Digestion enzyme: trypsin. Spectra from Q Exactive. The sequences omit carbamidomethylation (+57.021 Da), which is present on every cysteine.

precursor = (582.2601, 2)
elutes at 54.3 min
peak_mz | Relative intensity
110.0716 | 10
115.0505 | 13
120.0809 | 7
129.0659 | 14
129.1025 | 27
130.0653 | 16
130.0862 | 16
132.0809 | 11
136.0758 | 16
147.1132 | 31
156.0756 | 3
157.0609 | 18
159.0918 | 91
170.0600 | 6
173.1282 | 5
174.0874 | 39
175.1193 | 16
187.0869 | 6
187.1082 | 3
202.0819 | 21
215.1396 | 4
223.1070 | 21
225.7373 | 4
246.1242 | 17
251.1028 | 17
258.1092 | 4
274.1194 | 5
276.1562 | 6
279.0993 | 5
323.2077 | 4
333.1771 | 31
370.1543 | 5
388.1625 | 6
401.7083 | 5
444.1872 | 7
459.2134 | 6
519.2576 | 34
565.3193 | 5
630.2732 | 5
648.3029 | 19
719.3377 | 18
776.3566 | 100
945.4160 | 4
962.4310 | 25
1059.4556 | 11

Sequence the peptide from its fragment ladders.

For the precursor at m/z 582.2601 in charge state 2+, the neutral mass is 1162.506 Da.

y ladder as read from the C-terminus, with water plus a proton (19.018) as the base:
y1 147.1132: +128.0954 = K
y2 276.1562: +129.0430 = E
y3 333.1771: +57.0209 = G
y4 519.2576: +186.0805 = W
y5 648.3029: +129.0453 = E
y6 719.3377: +71.0348 = A
y7 776.3566: +57.0189 = G
y8 962.4310: +186.0744 = W
What is left from the last y ion to MH+: 201.08 = a gap that fits N + S (order open)

Stepping through the b ions from the N-terminus, beginning from a proton (1.007):
b2 202.0819: +201.0746 = a gap that fits N + S (order open)
b3 388.1625: +186.0806 = W

From these steps alone: (201.0746 Da)WGAEWGEK.

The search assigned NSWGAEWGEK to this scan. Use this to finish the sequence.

Gap 201.0746 -> NS (201.075)
Whole peptide: calculated 1162.504 Da, measured 1162.506.

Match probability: 99%
Interpreted peaks: y1 147.1132 | y2 276.1562 | y3 333.1771 | y4 519.2576 | y5 648.3029 | y6 719.3377 | y7 776.3566 | y8 962.4310 | b2 202.0819 | b3 388.1625 | y1-18 129.1025 | y1-17 130.0862 | y8-17 945.4160 | b3-18 370.1543 | a2 174.0874 | internal GA 129.0659 | internal SW-28 246.1242 | internal GAE 258.1092 | internal SW 274.1194 | internal WGAE 444.1872 | imm. W 159.0918